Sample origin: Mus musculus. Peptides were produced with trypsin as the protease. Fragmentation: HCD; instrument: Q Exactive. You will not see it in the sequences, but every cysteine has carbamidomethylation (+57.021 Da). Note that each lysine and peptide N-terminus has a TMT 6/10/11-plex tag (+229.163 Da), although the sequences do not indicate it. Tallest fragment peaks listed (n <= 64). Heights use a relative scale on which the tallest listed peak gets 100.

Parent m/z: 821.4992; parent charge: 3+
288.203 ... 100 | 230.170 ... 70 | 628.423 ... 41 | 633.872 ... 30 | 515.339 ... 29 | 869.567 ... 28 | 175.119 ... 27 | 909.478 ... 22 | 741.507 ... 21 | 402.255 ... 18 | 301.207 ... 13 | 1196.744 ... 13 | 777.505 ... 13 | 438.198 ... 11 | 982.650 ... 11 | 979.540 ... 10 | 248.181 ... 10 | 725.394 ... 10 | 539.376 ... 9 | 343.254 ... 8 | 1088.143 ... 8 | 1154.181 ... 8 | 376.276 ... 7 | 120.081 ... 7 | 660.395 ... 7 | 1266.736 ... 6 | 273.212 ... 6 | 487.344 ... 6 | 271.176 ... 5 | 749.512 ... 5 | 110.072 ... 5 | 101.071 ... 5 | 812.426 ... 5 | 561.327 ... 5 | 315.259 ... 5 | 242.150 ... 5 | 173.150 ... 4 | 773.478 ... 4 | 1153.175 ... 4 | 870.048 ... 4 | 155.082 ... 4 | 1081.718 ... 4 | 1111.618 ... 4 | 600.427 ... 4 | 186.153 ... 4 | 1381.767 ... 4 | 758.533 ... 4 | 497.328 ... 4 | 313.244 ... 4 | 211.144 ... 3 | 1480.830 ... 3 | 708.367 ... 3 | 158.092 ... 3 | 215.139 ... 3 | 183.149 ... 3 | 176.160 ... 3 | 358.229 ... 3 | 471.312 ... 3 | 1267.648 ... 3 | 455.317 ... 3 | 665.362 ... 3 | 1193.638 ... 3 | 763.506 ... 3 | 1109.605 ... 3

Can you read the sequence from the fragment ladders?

Given a precursor m/z of 821.4992 and a charge of 3+, the neutral mass equals 2461.476 Da.

Series: y; read from: C-terminus; start: water plus a proton (19.018):
y1 175.119: +156.101 = R
y2 288.203: +113.084 = L/I
y ion 725.394: +437.191 = unidentified residues
y ion 812.426: +87.032 = S
y ion 909.478: +97.052 = P
y ion 1266.736: +357.258 = K(+229.16)
y ion 1381.767: +115.031 = D
y ion 1480.830: +99.063 = V
From the last y ion up to MH+: 981.65 = unidentified residues

The b-ion series, read from the N-terminus, with a start of 1.007 (one proton):
b1 301.207: +300.200 = A with the terminal +229.16
b2 402.255: +101.048 = T
b3 515.339: +113.084 = L/I
b4 628.423: +113.084 = L/I
b5 741.507: +113.084 = L/I
b6 869.567: +128.060 = Q
b7 982.650: +113.083 = L/I
b8 1081.718: +99.068 = V
b9 1196.744: +115.026 = D

From these steps alone: ATLLLQLVDKPS<gap 437.191>LR. Leu and Ile weigh the same, so both are written L.

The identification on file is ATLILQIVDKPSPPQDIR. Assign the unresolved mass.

Gap 437.191 -> PPQD (437.191)
Peptide mass: 2461.467 Da (calculated).

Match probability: 0.99
What each peak is:
y(1) +R: 175.119
y(2) +I: 288.203
y(6): 725.394
y(7) +S: 812.426
y(8) +P: 909.478
y(9) +K: 1266.736
y(9)^2+: 633.872
y(10) +D: 1381.767
y(11) +V: 1480.830
b(1) +A: 301.207
b(2) +T: 402.255
b(3) +L: 515.339
b(4) +I: 628.423
b(5) +L: 741.507
b(6) +Q: 869.567
b(7) +I: 982.650
b(8) +V: 1081.718
b(9) +D: 1196.744
b(10)^2+ +K: 777.505
b(16)^2+: 1088.143
y(1)-NH3: 158.092
y(2)-NH3: 271.176
y(6)-NH3: 708.367
b(3)-H2O: 497.328
a(1): 273.212
a(3): 487.344
a(4): 600.427
internal TL: 215.139
internal LQ: 242.150
internal PPQD: 438.198
internal KP: 455.317
imm(Q): 101.071
intact tag: 230.170